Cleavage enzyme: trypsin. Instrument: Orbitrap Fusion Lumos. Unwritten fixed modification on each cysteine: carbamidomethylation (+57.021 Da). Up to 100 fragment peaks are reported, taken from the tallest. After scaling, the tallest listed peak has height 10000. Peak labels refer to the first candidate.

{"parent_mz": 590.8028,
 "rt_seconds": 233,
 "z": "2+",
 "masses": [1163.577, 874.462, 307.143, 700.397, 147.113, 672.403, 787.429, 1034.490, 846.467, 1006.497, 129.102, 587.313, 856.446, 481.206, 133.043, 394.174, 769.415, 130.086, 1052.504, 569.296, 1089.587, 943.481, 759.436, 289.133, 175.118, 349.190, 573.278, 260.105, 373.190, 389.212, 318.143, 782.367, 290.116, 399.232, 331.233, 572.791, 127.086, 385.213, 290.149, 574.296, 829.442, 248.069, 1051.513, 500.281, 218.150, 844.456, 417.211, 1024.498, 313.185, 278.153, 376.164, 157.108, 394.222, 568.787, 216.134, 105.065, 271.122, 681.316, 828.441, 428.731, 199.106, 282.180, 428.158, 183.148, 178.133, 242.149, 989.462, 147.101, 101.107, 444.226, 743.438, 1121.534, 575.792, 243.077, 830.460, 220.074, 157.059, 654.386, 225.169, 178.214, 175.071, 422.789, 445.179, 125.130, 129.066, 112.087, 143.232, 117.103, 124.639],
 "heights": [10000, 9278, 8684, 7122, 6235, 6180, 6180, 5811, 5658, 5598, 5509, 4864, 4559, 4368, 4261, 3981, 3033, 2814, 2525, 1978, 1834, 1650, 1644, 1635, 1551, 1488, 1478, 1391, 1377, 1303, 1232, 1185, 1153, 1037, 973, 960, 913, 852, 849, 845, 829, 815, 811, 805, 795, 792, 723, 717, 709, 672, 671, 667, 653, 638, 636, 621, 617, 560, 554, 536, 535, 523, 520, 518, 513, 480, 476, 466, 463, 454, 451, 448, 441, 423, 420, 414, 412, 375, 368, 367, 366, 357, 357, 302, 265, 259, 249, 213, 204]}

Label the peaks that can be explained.
101.107: Imm-K, 112.087: Imm-R-NH3, 129.102: y1-H2O, 130.086: y1-NH3, 133.043: Imm-C(cam), 147.113: y1, 157.059: internal SS-H2O, 175.071: internal SS, 220.074: internal SC-CO, 248.069: internal SC, 289.133: y5-NH3++, 290.116: y2-NH3, 307.143: y2, 376.164: y3-H2O, 385.213: b7-H2O++, 394.174: y3, 394.222: b7++, 399.232: b3, 428.731: b8-H2O++, 481.206: y4, 500.281: b4, 587.313: b5, 672.403: a6, 681.316: y6, 700.397: b6, 759.436: a7, 769.415: b7-H2O, 782.367: y7, 787.429: b7, 846.467: a8, 856.446: b8-H2O, 874.462: b8, 1006.497: a9, 1024.498: y9, 1034.490: b9

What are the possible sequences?
RLETSISSCK
Posterior probability: 99%

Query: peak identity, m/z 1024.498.
m/z 1024.498 is identified as y9, representing the last 9 residues (LETSISSCK), charge 1+.